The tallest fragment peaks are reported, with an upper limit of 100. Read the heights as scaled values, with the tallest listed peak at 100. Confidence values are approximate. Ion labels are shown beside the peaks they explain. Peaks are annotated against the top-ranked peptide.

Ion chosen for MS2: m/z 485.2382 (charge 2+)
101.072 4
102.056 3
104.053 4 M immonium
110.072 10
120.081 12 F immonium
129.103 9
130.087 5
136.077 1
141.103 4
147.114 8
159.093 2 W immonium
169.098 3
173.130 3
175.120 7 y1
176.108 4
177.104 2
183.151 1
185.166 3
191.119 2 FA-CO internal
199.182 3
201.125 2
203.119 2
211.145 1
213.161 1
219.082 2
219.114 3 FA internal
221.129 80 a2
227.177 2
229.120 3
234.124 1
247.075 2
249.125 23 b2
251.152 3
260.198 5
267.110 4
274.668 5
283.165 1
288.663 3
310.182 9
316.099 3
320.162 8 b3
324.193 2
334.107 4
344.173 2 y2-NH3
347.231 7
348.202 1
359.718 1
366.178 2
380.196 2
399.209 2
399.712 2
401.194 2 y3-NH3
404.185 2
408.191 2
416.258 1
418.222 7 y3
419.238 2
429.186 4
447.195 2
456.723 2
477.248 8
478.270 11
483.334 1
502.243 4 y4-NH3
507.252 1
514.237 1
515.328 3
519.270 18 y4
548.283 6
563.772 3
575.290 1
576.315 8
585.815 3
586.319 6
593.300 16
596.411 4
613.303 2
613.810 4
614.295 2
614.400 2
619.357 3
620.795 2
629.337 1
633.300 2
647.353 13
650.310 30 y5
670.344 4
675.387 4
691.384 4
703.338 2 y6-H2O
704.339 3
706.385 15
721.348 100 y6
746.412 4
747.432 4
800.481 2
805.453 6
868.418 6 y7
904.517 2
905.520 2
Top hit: TFAMTGWR
Confidence: very high, 99%
Modified residues: none; Molecular formula: C44H64N12O11S; Error: +8.3 ppm; Share of listed intensity explained: 51%; Cleavages seen: 6 of 7; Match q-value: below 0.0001; Protein match: Aminotransferase (aspB, Q725H3); Location: 238-245; Organism: Nitratidesulfovibrio vulgaris; Order not shown by the fragments: G6-W7
Probable co-eluting peptide: APLHEVVLDMSIK (3+, m/z 484.60): 147.114: y1; 169.098: b2; 260.198: y2; 347.231: y3; 478.270: y4; 548.283: b5; 593.300: y5; 647.353: b6; 706.385: y6; 805.453: y7; 904.517: y8

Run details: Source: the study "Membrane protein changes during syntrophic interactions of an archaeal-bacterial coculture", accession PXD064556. Species listed for the study: Nitratidesulfovibrio vulgaris str. Hildenborough and Methanococcus maripaludis S2. Sample details: material: whole cells; medium: CCMA medium, anaerobic, 37 °C; time: stationary phase. Proteins were proteolysed with trypsin. Acquired on Orbitrap Exploris 480 with HCD.